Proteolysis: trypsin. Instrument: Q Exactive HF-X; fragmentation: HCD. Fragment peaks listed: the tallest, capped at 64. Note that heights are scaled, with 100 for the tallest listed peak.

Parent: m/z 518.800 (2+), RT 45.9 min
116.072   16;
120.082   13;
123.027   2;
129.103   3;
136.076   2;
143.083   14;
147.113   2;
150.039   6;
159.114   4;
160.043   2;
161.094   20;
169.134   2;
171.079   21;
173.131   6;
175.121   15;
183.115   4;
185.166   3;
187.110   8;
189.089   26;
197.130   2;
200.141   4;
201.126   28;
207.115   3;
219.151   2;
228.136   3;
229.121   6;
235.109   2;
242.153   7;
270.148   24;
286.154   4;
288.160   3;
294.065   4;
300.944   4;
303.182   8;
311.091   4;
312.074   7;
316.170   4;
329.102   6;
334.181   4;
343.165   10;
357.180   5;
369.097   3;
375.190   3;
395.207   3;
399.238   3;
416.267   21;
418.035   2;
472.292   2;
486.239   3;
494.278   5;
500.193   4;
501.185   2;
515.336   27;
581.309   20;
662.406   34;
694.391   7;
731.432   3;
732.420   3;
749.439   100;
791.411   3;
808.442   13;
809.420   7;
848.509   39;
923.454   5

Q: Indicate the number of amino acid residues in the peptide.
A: 9 amino acid residues.

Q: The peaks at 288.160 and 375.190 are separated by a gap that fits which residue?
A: gap=87.030; residue=serine (S); residue mass=87.032

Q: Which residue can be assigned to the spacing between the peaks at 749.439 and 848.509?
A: The observed gap, 99.070, agrees with the residue mass of valine (V), 99.068.

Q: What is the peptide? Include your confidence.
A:
  STVSFVLQR | 99%

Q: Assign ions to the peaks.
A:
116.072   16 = ?;
120.082   13 = imm(F);
123.027   2 = ?;
129.103   3 = ?;
136.076   2 = ?;
143.083   14 = ?;
147.113   2 = ?;
150.039   6 = ?;
159.114   4 = int VS-CO;
160.043   2 = ?;
161.094   20 = a2;
169.134   2 = ?;
171.079   21 = b2-H2O;
173.131   6 = int TV-CO;
175.121   15 = y1;
183.115   4 = int TV-H2O;
185.166   3 = ?;
187.110   8 = int VS;
189.089   26 = b2;
197.130   2 = ?;
200.141   4 = ?;
201.126   28 = int TV;
207.115   3 = int SF-CO;
219.151   2 = ?;
228.136   3 = ?;
229.121   6 = ?;
235.109   2 = int SF;
242.153   7 = int LQ;
270.148   24 = b3-H2O;
286.154   4 = y2-NH3;
288.160   3 = b3;
294.065   4 = ?;
300.944   4 = ?;
303.182   8 = y2;
311.091   4 = ?;
312.074   7 = ?;
316.170   4 = int VSF-H2O;
329.102   6 = ?;
334.181   4 = int VSF;
343.165   10 = ?;
357.180   5 = b4-H2O;
369.097   3 = ?;
375.190   3 = b4;
395.207   3 = ?;
399.238   3 = y3-NH3;
416.267   21 = y3;
418.035   2 = ?;
472.292   2 = ?;
486.239   3 = ?;
494.278   5 = ?;
500.193   4 = ?;
501.185   2 = ?;
515.336   27 = y4;
581.309   20 = ?;
662.406   34 = y5;
694.391   7 = ?;
731.432   3 = y6-H2O;
732.420   3 = ?;
749.439   100 = y6;
791.411   3 = ?;
808.442   13 = ?;
809.420   7 = ?;
848.509   39 = y7;
923.454   5 = ?
Probable second peptide in the scan: DINLSVYGR, charge 2, m/z 518.78; its peaks: b2 (229.121) | b3 (343.165) | y3 (395.207) | y4 (494.278) | y5 (581.309) | y7 (808.442)